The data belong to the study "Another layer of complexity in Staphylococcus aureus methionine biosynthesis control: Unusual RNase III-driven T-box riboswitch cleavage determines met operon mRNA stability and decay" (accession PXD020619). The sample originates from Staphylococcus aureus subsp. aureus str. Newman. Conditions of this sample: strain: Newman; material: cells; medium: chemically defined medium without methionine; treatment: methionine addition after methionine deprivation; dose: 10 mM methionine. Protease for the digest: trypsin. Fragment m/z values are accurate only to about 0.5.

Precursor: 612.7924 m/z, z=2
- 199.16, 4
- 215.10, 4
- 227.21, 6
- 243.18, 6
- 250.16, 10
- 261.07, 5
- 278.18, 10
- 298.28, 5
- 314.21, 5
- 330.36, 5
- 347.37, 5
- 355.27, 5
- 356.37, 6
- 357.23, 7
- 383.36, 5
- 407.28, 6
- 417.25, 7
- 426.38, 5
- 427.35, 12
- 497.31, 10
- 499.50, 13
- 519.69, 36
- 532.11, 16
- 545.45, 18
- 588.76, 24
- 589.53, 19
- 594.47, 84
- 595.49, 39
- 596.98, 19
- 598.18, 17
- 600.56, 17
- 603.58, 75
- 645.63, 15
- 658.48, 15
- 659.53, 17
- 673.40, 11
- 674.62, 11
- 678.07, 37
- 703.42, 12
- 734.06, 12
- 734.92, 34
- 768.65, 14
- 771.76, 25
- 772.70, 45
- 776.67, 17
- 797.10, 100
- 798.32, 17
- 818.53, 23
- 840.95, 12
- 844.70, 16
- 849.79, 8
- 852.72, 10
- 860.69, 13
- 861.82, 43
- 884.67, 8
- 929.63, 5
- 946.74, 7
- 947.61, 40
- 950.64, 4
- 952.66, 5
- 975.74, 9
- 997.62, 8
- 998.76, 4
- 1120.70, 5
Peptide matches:
  NYEDYIELR(+10)	toss-up, 55%
  something else	toss-up, 45%
Assigned peaks:
250.16 a_2
261.07 b_2-17
278.18 b_2
298.28 y_2
407.28 b_3
427.35 y_3
603.58 p-18^2+
703.42 y_5
818.53 y_6
929.63 y_7-18
947.61 y_7